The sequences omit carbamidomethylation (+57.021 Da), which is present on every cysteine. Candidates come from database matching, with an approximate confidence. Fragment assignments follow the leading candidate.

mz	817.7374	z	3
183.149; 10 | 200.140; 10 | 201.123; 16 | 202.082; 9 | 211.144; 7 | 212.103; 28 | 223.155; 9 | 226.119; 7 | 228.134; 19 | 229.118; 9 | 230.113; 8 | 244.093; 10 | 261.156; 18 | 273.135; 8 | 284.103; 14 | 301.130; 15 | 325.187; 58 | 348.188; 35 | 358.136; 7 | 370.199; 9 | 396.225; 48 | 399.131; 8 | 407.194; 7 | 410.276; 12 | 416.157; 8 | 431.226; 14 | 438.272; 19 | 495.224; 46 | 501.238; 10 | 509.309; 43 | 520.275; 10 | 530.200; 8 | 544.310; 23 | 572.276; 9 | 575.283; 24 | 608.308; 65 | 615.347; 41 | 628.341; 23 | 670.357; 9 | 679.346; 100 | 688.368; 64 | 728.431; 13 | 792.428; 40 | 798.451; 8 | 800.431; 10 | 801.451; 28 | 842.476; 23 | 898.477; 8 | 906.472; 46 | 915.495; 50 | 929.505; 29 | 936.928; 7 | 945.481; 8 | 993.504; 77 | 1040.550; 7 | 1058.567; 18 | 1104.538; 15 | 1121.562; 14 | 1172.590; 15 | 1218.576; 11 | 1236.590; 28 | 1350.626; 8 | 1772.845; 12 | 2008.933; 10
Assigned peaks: no assignments
Interpretation: no peptide assigned
Precursor neutral mass: 2450.190 Da

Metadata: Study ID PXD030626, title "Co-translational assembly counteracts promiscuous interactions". Sampled organism(s): Saccharomyces cerevisiae. Conditions of this sample: material: affinity pull-down eluate. The digest was prepared with trypsin. The spectra were recorded on Orbitrap Fusion Lumos. The software merged each recognised isotope cluster into one peak at charge 1.